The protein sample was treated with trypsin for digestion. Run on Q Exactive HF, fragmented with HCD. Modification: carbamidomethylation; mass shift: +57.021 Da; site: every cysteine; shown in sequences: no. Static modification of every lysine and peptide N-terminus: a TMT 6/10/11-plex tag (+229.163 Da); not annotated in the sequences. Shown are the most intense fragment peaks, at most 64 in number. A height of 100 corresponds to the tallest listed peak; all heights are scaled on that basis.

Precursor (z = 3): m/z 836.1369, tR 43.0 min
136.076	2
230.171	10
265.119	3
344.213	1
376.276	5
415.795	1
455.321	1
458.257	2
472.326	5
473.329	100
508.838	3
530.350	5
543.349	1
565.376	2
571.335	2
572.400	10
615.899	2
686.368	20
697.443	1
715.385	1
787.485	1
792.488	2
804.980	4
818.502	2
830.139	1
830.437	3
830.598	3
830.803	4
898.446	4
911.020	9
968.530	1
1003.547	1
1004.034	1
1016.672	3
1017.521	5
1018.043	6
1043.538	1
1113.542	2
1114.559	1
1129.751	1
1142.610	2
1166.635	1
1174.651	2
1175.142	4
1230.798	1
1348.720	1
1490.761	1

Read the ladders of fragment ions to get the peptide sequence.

With m/z 836.1369 and charge 3+, the precursor has a neutral mass of 2505.389 Da.

Here is the y series, read from the C-terminus and starting from water plus a proton (19.018):
y1 376.276: +357.258 = K(+229.16)
y2 473.329: +97.053 = P
y3 830.598: +357.269 = K(+229.16)
y4 1016.672: +186.074 = W
y5 1129.751: +113.079 = L/I
y6 1230.798: +101.047 = T
Interval from the last y ion to the full peptide (MH+): 1275.60 = unidentified residues

b ladder (N-terminus first), start = proton (1.007):
b1 344.213: +343.206 = N with the terminal +229.16
b2 458.257: +114.044 = N
b3 571.335: +113.078 = L/I
b4 686.368: +115.033 = D
b6 898.446: +212.078 = a gap consistent with D + P
b8 1113.542: +215.096 = a gap consistent with N + T, or Q + S

Across the two ladders, b 1113.542 to the complement of y 1230.798: 163.06 = Y

That gives NNLD[212.078 Da][215.096 Da]YTLWKPK; these steps do not settle the rest. L = Leu or Ile.

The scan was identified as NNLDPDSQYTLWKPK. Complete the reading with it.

Gap 212.078 -> PD (212.080)
Gap 215.096 -> SQ (215.091)
Calculated mass 2505.384 Da; observed 2505.389 Da.

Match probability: 0.99
Assignments: imm Y 136.076 | whole tag 230.171 | internal YT 265.119 | b1 344.213 | y1 376.276 | y3^2 415.795 | y2-H2O 455.321 | b2 458.257 | y2 473.329 | y4^2 508.838 | a3 543.349 | y5^2 565.376 | b3 571.335 | y6^2 615.899 | b4 686.368 | y7^2 697.443 | y9^2 804.980 | parent-H2O^3 830.139 | y3 830.598 | b6 898.446 | y11^2 911.020 | y12^2 968.530 | y4 1016.672 | b8 1113.542 | y5 1129.751 | y6 1230.798
Another precursor seems to contribute: DSPSVWAAVPGK (2+), giving y3 530.350 | b5 715.385 | b8 1043.538 | b9 1142.610